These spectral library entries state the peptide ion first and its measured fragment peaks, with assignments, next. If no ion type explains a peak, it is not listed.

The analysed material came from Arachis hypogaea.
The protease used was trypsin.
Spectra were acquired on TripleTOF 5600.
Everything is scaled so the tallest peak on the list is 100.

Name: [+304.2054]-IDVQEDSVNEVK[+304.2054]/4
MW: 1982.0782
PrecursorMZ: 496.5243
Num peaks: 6
418.295 20 b1
451.314 100 y1
533.315 51 b2
550.383 10 y2
632.382 18 b3
679.429 14 y3
Chance of being right: 99%

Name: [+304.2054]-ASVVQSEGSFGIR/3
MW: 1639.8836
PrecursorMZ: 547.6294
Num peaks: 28
158.092 17 y1-NH3
175.121 38 y1
189.085 11 internal SE-CO
199.072 12 internal SE-H2O
217.083 17 internal SE
288.204 37 y2
305.212 16 tag ion
328.201 10 y3-NH3
345.224 14 y3
376.250 74 b1
435.282 18 a2
445.272 66 b2-H2O
463.280 100 b2
475.261 13 y4-NH3
492.294 18 y4
534.346 24 a3
544.336 37 b3-H2O
562.349 84 b3
579.318 11 y5
619.315 9 y6-NH3
636.348 57 y6
661.413 37 b4
765.380 16 y7
789.479 10 b5
852.419 45 y8
962.464 19 y9-H2O
963.445 9 y9-NH3
980.490 12 y9
Chance of being right: 99%

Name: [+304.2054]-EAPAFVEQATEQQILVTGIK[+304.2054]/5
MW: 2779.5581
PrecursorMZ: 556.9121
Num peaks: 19
229.118 7 internal VE
240.096 23 internal EQ-H2O
258.107 12 internal EQ
316.164 7 internal PAF
376.185 6 internal FVE
434.256 49 b1
451.311 100 y1
477.297 10 a2
505.289 71 b2
564.402 35 y2
602.354 7 b3
621.423 24 y3
673.375 38 b4
722.473 16 y4
792.447 7 a5
820.439 22 b5
821.529 7 y5
919.505 13 b6
1176.598 7 b8
Chance of being right: 99%